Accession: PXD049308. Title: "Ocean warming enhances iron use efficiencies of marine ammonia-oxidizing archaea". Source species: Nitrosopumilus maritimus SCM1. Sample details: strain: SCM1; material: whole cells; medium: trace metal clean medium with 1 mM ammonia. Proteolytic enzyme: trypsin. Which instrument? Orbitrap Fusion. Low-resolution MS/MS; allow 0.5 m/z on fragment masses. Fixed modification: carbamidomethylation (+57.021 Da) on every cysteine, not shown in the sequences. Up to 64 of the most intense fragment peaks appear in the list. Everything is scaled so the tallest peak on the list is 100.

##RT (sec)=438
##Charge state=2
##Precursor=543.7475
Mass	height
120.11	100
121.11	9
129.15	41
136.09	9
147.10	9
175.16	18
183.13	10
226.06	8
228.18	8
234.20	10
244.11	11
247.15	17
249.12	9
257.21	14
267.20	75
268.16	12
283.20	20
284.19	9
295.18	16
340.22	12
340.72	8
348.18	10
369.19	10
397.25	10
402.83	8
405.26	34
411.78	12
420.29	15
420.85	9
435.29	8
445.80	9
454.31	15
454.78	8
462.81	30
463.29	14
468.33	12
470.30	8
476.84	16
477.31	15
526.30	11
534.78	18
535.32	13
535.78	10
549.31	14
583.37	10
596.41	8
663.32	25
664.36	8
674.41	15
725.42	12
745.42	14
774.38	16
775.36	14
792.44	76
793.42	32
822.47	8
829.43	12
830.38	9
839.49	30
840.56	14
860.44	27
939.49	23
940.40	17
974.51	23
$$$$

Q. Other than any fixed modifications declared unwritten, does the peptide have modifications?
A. No modification to report.

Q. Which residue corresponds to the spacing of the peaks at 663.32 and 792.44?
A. The residue matching the gap of 129.12 is glutamate (E), residue mass 129.04.

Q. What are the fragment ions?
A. 147.10 (y1 +K), 234.20 (y2 +S), 348.18 (y3 +N), 435.29 (y4 +S), 549.31 (y5 +N), 663.32 (y6 +N), 792.44 (y7 +E), 939.49 (y8 +F), 470.30 (y8^2+), 295.18 (b2 +FF), 129.15 (y1-H2O), 774.38 (y7-H2O), 267.20 (a2), 534.78 (prec-H2O^2+), 664.36 (y6 iso1), 793.42 (y7 iso1)

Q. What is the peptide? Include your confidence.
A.
  FFENNSNSK, probability 99%

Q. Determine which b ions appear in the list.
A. b2.

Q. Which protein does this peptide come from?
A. Oxidoreductase domain protein (Nmar_0170, A9A1U5), residues 146 to 154.